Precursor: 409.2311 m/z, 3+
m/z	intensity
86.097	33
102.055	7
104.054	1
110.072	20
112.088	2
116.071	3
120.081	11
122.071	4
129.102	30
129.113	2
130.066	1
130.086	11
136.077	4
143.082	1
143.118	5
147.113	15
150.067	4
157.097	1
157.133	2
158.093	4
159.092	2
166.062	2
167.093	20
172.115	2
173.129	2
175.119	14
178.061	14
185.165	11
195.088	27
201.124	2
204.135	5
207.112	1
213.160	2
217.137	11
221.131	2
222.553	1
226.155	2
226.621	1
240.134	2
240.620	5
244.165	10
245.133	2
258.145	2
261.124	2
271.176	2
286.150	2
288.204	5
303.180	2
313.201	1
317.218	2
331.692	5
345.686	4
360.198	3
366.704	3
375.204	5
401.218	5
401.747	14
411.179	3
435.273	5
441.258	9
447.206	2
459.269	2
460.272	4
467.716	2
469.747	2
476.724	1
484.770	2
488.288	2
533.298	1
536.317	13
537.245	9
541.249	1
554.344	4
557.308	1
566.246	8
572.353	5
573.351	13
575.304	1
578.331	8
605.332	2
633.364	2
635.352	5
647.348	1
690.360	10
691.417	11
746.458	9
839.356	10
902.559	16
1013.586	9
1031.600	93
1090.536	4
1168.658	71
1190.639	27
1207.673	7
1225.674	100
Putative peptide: GHERPLTFLR
Confidence in the match: secure, 99%
Cleavages seen: 8 of 9; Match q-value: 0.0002; Observed mass: 1224.671 Da
Labelled peaks:
- precursor, 1225.674
- y8, 1031.600
- y9, 1168.658
- immonium L/I, 86.097
- b2, 195.088
- a2, 167.093
- immonium H, 110.072
- y7, 902.559
- y1, 175.119
- y4, 536.317
- immonium F, 120.081
- b6, 690.360
- y6, 746.458
- y8-18, 1013.586
- immonium E, 102.055
- b4^2, 240.620
- y3, 435.273
- y2, 288.204
- b6^2, 345.686
- y1-17, 158.093
- y2-17, 271.176
- immonium R-17, 112.088
- int(ER), 286.150
- immonium R, 129.113
- b8^2, 469.747

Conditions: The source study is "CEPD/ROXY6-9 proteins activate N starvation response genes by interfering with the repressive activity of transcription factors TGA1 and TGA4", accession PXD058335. Origin (species): Arabidopsis thaliana. Conditions of this sample: strain: Col-0; material: root; treatment: biotin 150 µM, 1 h; extract: streptavidin pull-down of biotinylated proteins. Proteins were subjected to digestion with trypsin. Data were collected on Q Exactive HF. Processing: isotope clusters collapsed and converted to charge 1; other peaks left as measured.